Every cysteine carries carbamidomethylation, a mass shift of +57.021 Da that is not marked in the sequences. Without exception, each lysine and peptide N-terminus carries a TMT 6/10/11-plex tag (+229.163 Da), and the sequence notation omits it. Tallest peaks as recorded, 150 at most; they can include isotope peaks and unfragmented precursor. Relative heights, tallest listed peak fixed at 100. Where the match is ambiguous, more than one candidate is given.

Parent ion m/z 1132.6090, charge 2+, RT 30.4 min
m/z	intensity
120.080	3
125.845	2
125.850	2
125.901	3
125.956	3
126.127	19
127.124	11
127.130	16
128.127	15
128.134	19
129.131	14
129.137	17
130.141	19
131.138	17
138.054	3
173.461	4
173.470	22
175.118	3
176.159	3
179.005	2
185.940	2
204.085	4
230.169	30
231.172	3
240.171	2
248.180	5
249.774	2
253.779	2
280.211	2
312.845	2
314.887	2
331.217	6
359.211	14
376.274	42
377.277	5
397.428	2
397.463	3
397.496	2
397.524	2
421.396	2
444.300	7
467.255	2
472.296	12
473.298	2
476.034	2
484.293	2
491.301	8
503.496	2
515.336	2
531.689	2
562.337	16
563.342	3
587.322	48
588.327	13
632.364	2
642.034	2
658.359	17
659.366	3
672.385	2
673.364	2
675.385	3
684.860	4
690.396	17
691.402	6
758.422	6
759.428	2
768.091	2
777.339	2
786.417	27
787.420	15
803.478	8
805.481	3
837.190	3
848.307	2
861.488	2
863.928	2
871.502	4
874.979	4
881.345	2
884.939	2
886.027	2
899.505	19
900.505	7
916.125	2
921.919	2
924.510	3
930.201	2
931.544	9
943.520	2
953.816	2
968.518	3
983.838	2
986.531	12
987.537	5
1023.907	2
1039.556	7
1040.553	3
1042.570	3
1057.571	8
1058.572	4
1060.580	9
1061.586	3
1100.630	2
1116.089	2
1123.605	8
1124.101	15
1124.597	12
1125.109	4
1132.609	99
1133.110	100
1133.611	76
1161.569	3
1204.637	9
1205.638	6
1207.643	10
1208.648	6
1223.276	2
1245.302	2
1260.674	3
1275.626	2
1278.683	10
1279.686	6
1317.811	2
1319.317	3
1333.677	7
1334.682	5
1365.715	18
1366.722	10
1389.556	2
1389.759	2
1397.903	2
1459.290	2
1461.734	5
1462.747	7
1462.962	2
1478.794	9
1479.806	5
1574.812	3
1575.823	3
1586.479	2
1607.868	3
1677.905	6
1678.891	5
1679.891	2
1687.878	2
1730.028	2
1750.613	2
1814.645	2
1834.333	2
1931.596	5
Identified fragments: 376.27 = y1, 491.30 = y2, 562.34 = y3, 690.40 = y4, 803.48 = y5, 931.54 = y6, 1060.58 = y7, 1207.64 = y8, 1278.68 = y9, 1365.72 = y10, 1478.79 = y11, 1677.91 = y13, 359.21 = b1, 472.30 = b2, 587.32 = b3, 658.36 = b4, 786.42 = b5, 899.51 = b6, 986.53 = b7, 1057.57 = b8, 1204.64 = b9, 1333.68 = b10, 1461.73 = b11, 1574.81 = b12, 672.39 = y4-18, 673.36 = y4-17, 1042.57 = y7-18, 1260.67 = y9-18, 968.52 = b7-18, 1039.56 = b8-18, 331.22 = a1, 444.30 = a2, 758.42 = a5, 871.50 = a6, 1123.61 = p-18^2, 1124.10 = p-17^2, 1132.61 = p^2, 120.08 = F immonium, 230.17 = tag ion, 126.13 = reporter, 127.12 = reporter, 127.13 = reporter, 128.13 = reporter, 128.13 = reporter, 129.13 = reporter, 129.14 = reporter, 130.14 = reporter, 131.14 = reporter, 231.17 = tag ion 13C, 377.28 = y1 13C, 473.30 = b2 13C, 563.34 = y3 13C, 588.33 = b3 13C, 659.37 = b4 13C, 691.40 = y4 13C, 759.43 = a5 13C, 787.42 = b5 13C, 900.51 = b6 13C, 987.54 = b7 13C, 1040.55 = b8-18 13C, 1058.57 = b8 13C, 1061.59 = y7 13C, 1124.60 = p-17^2 13C, 1125.11 = p-17^2 13C2, 1133.11 = p^2 13C, 1133.61 = p^2 13C2, 1205.64 = b9 13C, 1208.65 = y8 13C, 1279.69 = y9 13C, 1334.68 = b10 13C, 1366.72 = y10 13C, 1462.75 = b11 13C, 1479.81 = y11 13C, 1575.82 = b12 13C
First choice: EIDAQLSAFEQIQADK
P(correct): 99%
PTMs: only the fixed ones | Formula: C94[13C]8H164N22[15N]2O33 | Bonds covered: 15 of 15 | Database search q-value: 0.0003 | Protein match: Presequence protease, mitochondrial (CTHT_0066280, G0SGG8) | Organism: Chaetomium thermophilum | Stretches of unproven order: none

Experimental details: The biological source of the sample is Thermochaetoides thermophila. Enzyme: trypsin. Acquired on Q Exactive Plus with HCD.